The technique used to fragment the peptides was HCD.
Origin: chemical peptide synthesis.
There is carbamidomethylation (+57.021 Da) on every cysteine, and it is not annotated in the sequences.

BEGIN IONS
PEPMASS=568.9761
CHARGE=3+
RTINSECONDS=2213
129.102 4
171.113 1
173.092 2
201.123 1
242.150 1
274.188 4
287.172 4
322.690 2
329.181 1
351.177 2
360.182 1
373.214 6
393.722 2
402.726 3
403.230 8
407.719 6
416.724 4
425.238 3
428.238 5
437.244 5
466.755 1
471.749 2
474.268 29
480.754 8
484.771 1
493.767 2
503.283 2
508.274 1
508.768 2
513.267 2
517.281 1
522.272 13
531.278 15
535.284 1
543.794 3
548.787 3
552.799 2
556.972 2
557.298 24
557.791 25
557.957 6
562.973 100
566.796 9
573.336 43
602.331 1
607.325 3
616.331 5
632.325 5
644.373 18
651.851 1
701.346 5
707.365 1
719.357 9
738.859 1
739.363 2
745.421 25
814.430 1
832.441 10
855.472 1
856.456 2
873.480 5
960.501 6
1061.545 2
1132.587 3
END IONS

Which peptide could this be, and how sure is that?
KSSSLESLQTAVAEVR (0.99)

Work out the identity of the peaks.
562.973 [p-H2O+++], 573.336 [y5+], 474.268 [y4+], 557.791 [b11-H2O++], 745.421 [y7+], 644.373 [y6+], 531.278 [b10++], 522.272 [b10-H2O++], 832.441 [b8+], 566.796 [b11++], 719.357 [b7+], 403.230 [y3+], 480.754 [b9++], 960.501 [b9+], 407.719 [b8-H2O++], 373.214 [y7++], 873.480 [y8+], 437.244 [y8++], 632.325 [b6+], 616.331 [b12++], 428.238 [y8-H2O++], 701.346 [b7-H2O+], 274.188 [y2+], 416.724 [b8++], 287.172 [y5++], 607.325 [b12-H2O++], 1132.587 [b11+], 503.283 [b5+], 856.456 [y8-NH3+], 471.749 [b9-H2O++], 351.177 [b7-H2O++], 173.092 [int(TA)], 1061.545 [b10+], 322.690 [y6++], 651.851 [b13++], 360.182 [b7++], 855.472 [y8-H2O+], 814.430 [b8-H2O+], 242.150 [int(LQ)], 707.365 [b14-H2O++], 329.181 [int(SLQ)], 171.113 [int(AV)], 201.123 [int(SL)]

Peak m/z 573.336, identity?
The peak at m/z 573.336 is assigned to y5+, which represents the last 5 residues (VAEVR), charge 1+.